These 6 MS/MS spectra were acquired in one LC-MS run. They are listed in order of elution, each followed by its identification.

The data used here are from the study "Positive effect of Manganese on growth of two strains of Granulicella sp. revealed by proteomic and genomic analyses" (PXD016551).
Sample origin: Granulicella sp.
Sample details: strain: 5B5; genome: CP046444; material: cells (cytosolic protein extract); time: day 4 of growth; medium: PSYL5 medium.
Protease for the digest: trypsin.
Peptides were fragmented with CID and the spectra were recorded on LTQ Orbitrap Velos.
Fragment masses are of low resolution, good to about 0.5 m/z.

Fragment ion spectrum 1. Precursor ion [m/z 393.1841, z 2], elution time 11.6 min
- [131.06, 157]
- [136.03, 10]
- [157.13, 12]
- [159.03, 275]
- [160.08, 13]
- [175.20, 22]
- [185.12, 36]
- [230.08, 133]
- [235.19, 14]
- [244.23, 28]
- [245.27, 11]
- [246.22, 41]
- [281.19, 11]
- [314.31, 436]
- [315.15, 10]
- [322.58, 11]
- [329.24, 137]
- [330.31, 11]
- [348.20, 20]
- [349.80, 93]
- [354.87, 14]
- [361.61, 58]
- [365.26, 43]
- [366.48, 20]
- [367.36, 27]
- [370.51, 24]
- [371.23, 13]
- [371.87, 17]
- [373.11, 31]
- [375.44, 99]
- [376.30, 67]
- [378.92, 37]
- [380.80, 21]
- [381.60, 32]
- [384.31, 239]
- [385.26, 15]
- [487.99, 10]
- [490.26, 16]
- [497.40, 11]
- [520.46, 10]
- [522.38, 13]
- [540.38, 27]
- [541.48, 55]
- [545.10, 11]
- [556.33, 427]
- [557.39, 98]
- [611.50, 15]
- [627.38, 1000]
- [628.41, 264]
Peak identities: 175.20 [y1+ +R] | 246.22 [y2+ +A] | 556.33 [y4+ +YM[+15.9949]] | 627.38 [y5+ +A] | 314.31 [y5++] | 349.80 [y6++ +A] | 159.03 [b2+ +SA] | 230.08 [b3+ +A] | 540.38 [b5+ +YM[+15.9949]] | 131.06 [a2+] | 365.26 [a4+] | 375.44 [y3-H2O+ or b4-H2O+] | 384.31 [parent-H2O++] | 557.39 [y4+ 13C] | 628.41 [y5+ 13C]
Candidates, best first:
1) SAAYM[+15.9949]AR, probability 95%

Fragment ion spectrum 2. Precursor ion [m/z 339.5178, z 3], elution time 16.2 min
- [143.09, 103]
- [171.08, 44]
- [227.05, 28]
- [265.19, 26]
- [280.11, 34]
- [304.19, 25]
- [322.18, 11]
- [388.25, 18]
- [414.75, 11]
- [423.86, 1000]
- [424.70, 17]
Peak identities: 304.19 [y2+ +ER] | 423.86 [y7++] | 171.08 [b2+ +GI] | 143.09 [a2+]
Candidates, best first:
1) GIAKEDVER, probability 90%

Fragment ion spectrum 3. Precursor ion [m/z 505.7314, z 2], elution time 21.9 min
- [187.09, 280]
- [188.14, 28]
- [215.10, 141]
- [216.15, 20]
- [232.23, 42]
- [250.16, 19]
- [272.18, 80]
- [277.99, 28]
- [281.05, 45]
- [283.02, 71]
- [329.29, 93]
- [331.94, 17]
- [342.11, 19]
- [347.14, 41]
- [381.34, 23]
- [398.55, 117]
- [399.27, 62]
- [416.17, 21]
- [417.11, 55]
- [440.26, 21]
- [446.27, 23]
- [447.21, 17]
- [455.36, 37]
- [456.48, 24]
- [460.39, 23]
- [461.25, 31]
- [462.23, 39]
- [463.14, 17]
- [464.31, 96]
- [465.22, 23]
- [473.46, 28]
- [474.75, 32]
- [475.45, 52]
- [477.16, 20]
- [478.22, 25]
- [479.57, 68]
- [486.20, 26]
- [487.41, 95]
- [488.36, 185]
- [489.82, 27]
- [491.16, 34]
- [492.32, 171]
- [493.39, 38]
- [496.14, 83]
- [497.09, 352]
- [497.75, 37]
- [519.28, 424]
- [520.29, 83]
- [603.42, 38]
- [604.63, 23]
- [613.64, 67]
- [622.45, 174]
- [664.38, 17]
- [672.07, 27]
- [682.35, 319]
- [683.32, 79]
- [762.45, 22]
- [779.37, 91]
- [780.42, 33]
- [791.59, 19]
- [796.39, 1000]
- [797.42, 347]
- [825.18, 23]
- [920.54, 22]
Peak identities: 232.23 [y2+ +GR] | 347.14 [y3+ +D] | 462.23 [y4+ +D] | 519.28 [y5+ +G] | 682.35 [y6+ +Y] | 796.39 [y7+ +N] | 398.55 [y7++] | 455.36 [y8++ +L] | 329.29 [b3+ +TLN] | 492.32 [b4+ +Y] | 779.37 [b7+ +GDD] | 762.45 [b7-NH3+] | 187.09 [a2+] | 464.31 [a4+] | 215.10 [b2+ or y2-NH3+] | 497.09 [parent-H2O++] | 493.39 [b4+ 13C] | 520.29 [y5+ 13C] | 683.32 [y6+ 13C] | 780.42 [b7+ 13C] | 797.42 [y7+ 13C]
Candidates, best first:
1) TLNYGDDGR, probability 99%

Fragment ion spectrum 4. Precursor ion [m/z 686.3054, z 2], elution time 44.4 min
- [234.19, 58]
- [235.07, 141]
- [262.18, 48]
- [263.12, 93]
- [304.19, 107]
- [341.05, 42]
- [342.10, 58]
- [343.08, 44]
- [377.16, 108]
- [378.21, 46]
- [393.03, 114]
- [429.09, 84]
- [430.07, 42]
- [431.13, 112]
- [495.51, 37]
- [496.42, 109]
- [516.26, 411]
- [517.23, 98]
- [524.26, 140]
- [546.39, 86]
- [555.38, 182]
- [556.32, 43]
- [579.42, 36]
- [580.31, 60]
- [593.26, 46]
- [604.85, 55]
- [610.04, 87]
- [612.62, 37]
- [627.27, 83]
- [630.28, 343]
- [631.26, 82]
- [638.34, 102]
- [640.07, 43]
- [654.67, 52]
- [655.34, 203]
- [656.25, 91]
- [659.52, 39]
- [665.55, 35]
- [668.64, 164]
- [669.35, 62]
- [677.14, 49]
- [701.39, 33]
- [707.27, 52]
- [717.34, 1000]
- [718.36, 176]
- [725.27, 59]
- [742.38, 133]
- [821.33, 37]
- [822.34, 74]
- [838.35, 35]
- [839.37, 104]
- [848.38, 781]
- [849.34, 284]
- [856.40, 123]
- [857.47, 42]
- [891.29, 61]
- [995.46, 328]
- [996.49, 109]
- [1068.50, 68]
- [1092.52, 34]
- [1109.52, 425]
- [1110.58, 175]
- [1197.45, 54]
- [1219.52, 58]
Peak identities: 304.19 [y2+ +ER] | 516.26 [y4+ +PD] | 630.28 [y5+ +N] | 717.34 [y6+ +S] | 848.38 [y7+ +M] | 995.46 [y8+ +F] | 1109.52 [y9+ +N] | 555.38 [y9++] | 604.85 [y10++ +V] | 263.12 [b2+ +YV] | 377.16 [b3+ +N] | 524.26 [b4+ +F] | 655.34 [b5+ +M] | 742.38 [b6+ +S] | 856.40 [b7+ +N] | 1068.50 [b9+ +PD] | 1197.45 [b10+ +E] | 1092.52 [y9-NH3+] | 546.39 [y9-H2O++] | 638.34 [b5-NH3+] | 725.27 [b6-NH3+] | 838.35 [b7-H2O+] | 839.37 [b7-NH3+] | 235.07 [a2+] | 517.23 [y4+ 13C] | 631.26 [y5+ 13C] | 656.25 [b5+ 13C] | 718.36 [y6+ 13C] | 849.34 [y7+ 13C] | 857.47 [b7+ 13C] | 996.49 [y8+ 13C] | 1110.58 [y9+ 13C]
Candidates, best first:
1) YVNFMSNPDER, probability 99%

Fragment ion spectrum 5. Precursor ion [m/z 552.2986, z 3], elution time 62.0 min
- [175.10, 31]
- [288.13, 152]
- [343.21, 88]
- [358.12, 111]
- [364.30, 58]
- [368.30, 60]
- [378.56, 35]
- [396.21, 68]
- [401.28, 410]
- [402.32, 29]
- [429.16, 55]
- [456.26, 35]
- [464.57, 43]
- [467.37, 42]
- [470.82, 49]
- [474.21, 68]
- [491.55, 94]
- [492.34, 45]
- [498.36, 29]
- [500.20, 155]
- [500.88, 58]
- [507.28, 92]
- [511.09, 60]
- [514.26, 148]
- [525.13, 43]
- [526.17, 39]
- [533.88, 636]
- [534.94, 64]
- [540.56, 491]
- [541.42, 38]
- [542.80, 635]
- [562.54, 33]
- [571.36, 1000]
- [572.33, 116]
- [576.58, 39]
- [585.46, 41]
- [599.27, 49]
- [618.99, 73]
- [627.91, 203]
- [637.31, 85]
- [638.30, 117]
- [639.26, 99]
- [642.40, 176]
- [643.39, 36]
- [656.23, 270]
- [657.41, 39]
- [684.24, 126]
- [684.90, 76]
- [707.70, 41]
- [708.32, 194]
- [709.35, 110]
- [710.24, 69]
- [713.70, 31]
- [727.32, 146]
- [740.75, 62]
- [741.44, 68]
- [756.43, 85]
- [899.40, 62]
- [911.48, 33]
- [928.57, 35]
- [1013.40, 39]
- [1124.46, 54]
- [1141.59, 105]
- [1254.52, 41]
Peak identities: 175.10 [y1+ +R] | 288.13 [y2+ +L] | 401.28 [y3+ +L] | 514.26 [y4+ +L] | 571.36 [y5+ +G] | 642.40 [y6+ +A] | 756.43 [y7+ +N] | 928.57 [y9+ +GD] | 500.20 [y10++ +A] | 585.46 [y12++ +GL] | 656.23 [b6+] | 727.32 [b7+ +A] | 899.40 [b9+ +GD] | 1013.40 [b10+ +N] | 507.28 [b10++] | 542.80 [b11++ +A] | 1141.59 [b12+ +G] | 1254.52 [b13+ +L] | 627.91 [b13++] | 684.24 [b14++ +L] | 740.75 [b15++ +L] | 911.48 [y9-NH3+] | 525.13 [b5-H2O+] | 638.30 [b6-H2O+] | 498.36 [b10-H2O++] | 533.88 [b11-H2O++] | 1124.46 [b12-NH3+] | 402.32 [y3+ 13C] | 572.33 [y5+ 13C] | 643.39 [y6+ 13C] | 657.41 [b6+ 13C]
Candidates, best first:
1) QLDEGLAGDNAGLLLR, probability 99%

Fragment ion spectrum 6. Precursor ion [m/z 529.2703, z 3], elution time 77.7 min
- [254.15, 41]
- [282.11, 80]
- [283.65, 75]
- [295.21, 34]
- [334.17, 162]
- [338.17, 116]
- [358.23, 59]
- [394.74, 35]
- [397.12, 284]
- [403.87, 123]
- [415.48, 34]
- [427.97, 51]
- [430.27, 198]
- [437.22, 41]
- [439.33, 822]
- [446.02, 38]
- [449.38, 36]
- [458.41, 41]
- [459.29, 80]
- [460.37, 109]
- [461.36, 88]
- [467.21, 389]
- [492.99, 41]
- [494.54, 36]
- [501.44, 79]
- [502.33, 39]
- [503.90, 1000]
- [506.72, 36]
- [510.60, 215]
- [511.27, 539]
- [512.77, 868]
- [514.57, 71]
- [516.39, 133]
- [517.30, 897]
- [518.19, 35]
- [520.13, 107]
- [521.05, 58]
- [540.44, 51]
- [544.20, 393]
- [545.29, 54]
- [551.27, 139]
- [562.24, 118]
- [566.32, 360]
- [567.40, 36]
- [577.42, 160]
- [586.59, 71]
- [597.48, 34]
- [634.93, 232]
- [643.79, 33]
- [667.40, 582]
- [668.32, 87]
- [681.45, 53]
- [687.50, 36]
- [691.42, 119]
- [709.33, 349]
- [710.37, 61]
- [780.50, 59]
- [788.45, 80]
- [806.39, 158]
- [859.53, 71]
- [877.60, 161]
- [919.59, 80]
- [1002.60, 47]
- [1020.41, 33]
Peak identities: 338.17 [y2+ +YR] | 467.21 [y3+ +E] | 566.32 [y4+ +V] | 283.65 [y4++] | 667.40 [y5+ +T] | 334.17 [y5++] | 780.50 [y6+ +L] | 877.60 [y7+ +P] | 439.33 [y7++] | 512.77 [y8++ +F] | 643.79 [y10++ +DF] | 562.24 [b5+] | 709.33 [b6+ +F] | 806.39 [b7+ +P] | 403.87 [b7++] | 919.59 [b8+ +L] | 460.37 [b8++] | 1020.41 [b9+ +T] | 510.60 [b9++] | 430.27 [y7-H2O++] | 503.90 [y8-H2O++] | 577.42 [y9-H2O++] | 634.93 [y10-H2O++] | 282.11 [b3-H2O+] | 397.12 [b4-H2O+] | 544.20 [b5-H2O+] | 551.27 [b10-H2O++] | 545.29 [b5-H2O+ 13C] | 567.40 [y4+ 13C] | 668.32 [y5+ 13C] | 710.37 [b6+ 13C]
Candidates, best first:
1) EGIDFFPLTVEYR, probability 99%